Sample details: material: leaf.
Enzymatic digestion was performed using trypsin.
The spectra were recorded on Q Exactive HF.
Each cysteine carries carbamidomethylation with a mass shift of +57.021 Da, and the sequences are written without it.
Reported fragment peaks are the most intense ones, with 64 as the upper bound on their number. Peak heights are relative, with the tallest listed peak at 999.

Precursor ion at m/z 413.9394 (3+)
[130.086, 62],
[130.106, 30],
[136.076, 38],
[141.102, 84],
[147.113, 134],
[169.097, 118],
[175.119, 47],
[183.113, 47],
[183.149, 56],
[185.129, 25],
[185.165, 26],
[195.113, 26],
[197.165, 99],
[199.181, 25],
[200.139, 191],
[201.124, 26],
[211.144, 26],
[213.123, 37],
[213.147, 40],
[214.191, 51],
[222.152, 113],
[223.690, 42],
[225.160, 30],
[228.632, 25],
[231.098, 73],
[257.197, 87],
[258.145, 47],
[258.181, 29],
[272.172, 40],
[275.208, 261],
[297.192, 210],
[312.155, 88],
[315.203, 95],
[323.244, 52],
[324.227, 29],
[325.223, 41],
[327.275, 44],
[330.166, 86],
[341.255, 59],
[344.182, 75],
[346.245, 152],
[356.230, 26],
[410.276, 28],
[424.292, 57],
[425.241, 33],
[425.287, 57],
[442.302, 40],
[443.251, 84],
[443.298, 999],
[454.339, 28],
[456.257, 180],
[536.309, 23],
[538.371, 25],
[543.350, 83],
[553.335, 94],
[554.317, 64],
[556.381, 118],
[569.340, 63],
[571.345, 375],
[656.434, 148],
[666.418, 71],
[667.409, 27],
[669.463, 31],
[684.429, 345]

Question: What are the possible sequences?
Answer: KIVTEILPAKK [confident, 99%]

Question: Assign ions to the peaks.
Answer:
- 130.086: y1-NH3
- 141.102: int(PA-CO)
- 147.113: y1
- 169.097: int(PA)
- 183.113: int(VT-H2O)
- 183.149: int(LP-CO)
- 200.139: int(AK)
- 201.124: int(VT)
- 211.144: int(LP)
- 214.191: a2
- 222.152: y4²⁺
- 225.160: b2-NH3
- 231.098: int(TE)
- 257.197: y2-H2O
- 258.181: y2-NH3
- 275.208: y2
- 297.192: int(PAK)
- 312.155: int(VTE-H2O)
- 323.244: b3-H2O
- 324.227: b3-NH3
- 330.166: int(VTE)
- 341.255: b3
- 344.182: int(TEI)
- 346.245: y3
- 410.276: int(LPAK)
- 424.292: b4-H2O
- 425.287: y4-H2O
- 442.302: b4
- 443.251: int(IVTE)
- 443.298: y4
- 543.350: a5
- 553.335: b5-H2O
- 554.317: b5-NH3
- 556.381: y5
- 571.345: b5
- 656.434: a6
- 666.418: b6-H2O
- 667.409: b6-NH3
- 669.463: y6
- 684.429: b6